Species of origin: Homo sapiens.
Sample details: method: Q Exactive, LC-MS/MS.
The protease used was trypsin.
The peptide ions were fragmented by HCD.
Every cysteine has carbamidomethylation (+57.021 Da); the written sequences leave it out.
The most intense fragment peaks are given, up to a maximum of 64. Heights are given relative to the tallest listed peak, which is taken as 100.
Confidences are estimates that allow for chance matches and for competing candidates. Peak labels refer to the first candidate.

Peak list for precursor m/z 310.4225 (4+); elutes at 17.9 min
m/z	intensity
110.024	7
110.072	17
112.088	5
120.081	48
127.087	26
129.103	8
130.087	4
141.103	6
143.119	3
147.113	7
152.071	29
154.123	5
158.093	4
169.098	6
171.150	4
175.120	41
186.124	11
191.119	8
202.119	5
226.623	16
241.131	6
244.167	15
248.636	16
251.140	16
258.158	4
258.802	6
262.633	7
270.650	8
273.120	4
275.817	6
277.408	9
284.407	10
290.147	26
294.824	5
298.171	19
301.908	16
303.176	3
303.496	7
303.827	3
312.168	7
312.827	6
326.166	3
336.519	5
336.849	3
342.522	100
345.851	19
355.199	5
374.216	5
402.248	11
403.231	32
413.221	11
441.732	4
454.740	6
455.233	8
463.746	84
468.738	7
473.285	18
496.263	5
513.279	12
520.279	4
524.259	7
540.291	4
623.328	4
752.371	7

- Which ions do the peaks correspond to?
  175.120 is y1 +R, 290.147 is y2 +D, 403.231 is y3 +L, 202.119 is y3++, 540.291 is y4 +H, 270.650 is y4++, 413.221 is y6++ +RE, 275.817 is y6+++, 463.746 is y7++ +T, 513.279 is y8++ +V, 342.522 is y8+++, 158.093 is y1-NH3, 273.120 is y2-NH3, 326.166 is y5-H2O++, 454.740 is y7-H2O++, 455.233 is y7-NH3++, 186.124 is a2, 258.158 is int TR, 524.259 is int TREH, 110.072 is immonium H, 112.088 is immonium R-NH3

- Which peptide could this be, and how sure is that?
  NVVTREHLDR, almost certain, 99%